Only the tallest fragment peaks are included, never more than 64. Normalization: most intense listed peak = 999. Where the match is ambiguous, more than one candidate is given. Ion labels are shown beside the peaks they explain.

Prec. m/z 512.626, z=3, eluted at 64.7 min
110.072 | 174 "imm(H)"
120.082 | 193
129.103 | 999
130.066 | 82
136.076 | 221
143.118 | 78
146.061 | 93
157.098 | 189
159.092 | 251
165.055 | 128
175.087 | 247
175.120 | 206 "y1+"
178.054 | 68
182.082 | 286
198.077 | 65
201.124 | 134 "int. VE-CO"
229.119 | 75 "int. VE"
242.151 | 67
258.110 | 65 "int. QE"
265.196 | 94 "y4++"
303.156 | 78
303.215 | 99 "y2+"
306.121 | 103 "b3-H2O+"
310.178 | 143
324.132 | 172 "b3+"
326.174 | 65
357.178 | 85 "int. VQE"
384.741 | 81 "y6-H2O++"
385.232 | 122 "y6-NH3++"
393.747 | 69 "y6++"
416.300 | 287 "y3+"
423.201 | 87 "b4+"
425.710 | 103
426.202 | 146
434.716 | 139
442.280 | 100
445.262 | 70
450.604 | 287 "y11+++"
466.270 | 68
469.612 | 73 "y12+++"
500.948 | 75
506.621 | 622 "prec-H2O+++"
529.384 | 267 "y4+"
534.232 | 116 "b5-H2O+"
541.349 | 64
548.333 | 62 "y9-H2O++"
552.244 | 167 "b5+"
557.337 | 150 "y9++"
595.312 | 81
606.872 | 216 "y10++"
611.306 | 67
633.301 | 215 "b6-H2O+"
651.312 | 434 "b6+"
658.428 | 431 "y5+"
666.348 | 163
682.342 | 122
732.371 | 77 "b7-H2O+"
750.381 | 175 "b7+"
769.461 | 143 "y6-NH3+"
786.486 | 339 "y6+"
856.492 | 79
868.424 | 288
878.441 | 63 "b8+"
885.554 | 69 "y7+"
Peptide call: EGHVEVVQELLKR (99%)
Modified residues: none | Formula: C67H114N20O21 | Theoretical neutral mass: 1534.8467 Da | Intensity explained: 54% | Bonds covered: 12 of 12 | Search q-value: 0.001 | Residues whose order the peaks leave open: none

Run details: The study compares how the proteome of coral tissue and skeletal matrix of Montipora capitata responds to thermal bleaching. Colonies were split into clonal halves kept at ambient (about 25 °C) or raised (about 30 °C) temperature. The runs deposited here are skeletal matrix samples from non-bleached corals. Sample details: organism: Montipora capitata; material: skeletal matrix; treatment: non-bleached. Peptides were generated by digestion with trypsin. MS instrument: Q Exactive | fragmentation: HCD.